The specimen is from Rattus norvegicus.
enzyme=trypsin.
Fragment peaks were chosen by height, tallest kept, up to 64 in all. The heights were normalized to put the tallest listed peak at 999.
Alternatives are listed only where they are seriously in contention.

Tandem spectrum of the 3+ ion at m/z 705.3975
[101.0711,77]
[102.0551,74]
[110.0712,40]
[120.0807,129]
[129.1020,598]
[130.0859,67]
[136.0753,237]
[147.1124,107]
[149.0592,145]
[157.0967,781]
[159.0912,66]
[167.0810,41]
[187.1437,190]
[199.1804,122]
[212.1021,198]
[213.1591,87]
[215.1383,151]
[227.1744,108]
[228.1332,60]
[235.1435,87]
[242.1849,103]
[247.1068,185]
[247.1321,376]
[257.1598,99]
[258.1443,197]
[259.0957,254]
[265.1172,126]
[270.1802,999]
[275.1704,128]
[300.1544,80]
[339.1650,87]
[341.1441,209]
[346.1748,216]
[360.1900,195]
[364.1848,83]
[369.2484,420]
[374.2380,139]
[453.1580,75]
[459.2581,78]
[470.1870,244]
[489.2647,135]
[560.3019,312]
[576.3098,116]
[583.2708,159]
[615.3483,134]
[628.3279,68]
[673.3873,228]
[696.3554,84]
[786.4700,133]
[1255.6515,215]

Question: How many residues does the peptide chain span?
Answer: Its length is 18 residues.

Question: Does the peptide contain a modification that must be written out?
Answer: Yes. To be listed: carbamylation on the N-terminus.

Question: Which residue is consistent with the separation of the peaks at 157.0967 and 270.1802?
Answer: Between the peaks lies a gap of 113.0835, matching leucine or isoleucine (L/I), for which the residue mass is 113.0841.

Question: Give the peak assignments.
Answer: 147.1124 y1+ +K; 275.1704 y2+ +Q; 374.2380 y3+ +V; 489.2647 y4+ +D; 560.3019 y5+ +A; 673.3873 y6+ +I; 786.4700 y7+ +L; 1255.6515 y11+; 628.3279 y11++; 157.0967 b1+ +(+43.01)-L; 270.1802 b2+ +I; 369.2484 b3+ +V; 130.0859 y1-NH3+; 257.1598 y2-H2O+; 258.1443 y2-NH3+; 615.3483 b5-H2O+; 129.1020 a1+; 242.1849 a2+; 187.1437 int. TI-CO; 199.1804 int. IL-CO; 212.1021 int. PN; 213.1591 int. IV; 215.1383 int. TI; 227.1744 int. IL; 228.1332 int. VQ; 247.1068 int. YT-H2O; 265.1172 int. YT; 300.1544 int. IAD; 341.1441 int. PNE; 346.1748 int. VYT-H2O; 364.1848 int. VYT; 470.1870 int. PNEE; 583.2708 int. PNEEL; 696.3554 int. PNEELI; 101.0711 imm Q; 102.0551 imm E; 136.0753 imm Y

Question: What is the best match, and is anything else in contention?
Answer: (+43.01)-LIVYTILPNEELIADVQK (high)

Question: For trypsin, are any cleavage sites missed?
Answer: Count: 0.

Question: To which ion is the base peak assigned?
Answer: mz=270.1802; ion=b2+; description=the first 2 residues (LI), charge 1+

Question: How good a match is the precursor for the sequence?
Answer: The theoretical m/z is 705.3963, which gives an error of +1.7 ppm.